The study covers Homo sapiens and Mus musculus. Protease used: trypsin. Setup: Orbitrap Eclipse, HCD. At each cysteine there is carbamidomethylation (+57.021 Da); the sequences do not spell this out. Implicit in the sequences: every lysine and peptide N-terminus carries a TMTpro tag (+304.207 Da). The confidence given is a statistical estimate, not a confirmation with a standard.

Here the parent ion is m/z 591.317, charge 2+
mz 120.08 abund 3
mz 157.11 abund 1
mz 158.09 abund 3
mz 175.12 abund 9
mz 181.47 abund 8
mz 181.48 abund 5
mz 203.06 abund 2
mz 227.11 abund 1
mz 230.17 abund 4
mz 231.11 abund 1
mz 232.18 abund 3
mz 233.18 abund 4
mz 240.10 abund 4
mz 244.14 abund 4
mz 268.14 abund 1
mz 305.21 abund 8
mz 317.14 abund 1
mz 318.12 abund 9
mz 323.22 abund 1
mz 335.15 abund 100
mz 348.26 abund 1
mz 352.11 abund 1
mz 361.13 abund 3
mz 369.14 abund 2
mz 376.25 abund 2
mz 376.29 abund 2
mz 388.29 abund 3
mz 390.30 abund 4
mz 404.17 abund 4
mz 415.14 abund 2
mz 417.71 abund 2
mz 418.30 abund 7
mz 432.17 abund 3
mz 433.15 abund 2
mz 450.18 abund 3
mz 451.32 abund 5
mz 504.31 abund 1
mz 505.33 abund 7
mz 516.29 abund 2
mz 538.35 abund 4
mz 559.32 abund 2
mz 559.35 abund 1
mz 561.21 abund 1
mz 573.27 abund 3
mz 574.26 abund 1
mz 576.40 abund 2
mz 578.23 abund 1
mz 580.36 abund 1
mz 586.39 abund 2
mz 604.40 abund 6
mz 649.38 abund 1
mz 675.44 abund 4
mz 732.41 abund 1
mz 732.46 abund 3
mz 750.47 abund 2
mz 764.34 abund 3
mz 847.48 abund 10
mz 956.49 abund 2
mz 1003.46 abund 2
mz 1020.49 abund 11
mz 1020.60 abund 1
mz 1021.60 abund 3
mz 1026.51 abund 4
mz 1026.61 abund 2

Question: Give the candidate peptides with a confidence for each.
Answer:
#1 LSVAGN[+0.9840]CR: 0.99

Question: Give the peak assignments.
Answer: y(1)-H2O at 157.11, y(1)-NH3 at 158.09, y(1) at 175.12, whole tag at 305.21, y(2)-H2O at 317.14, y(2)-NH3 at 318.12, y(2) at 335.15, a(1) at 390.30, b(1) at 418.30, y(3)-H2O at 432.17, y(3)-NH3 at 433.15, y(3) at 450.18, b(2) at 505.33, y(5)-NH3 at 561.21, a(3) at 576.40, y(5) at 578.23, b(3)-H2O at 586.39, b(3) at 604.40, b(4) at 675.44, b(5) at 732.46, y(7) at 764.34, b(6) at 847.48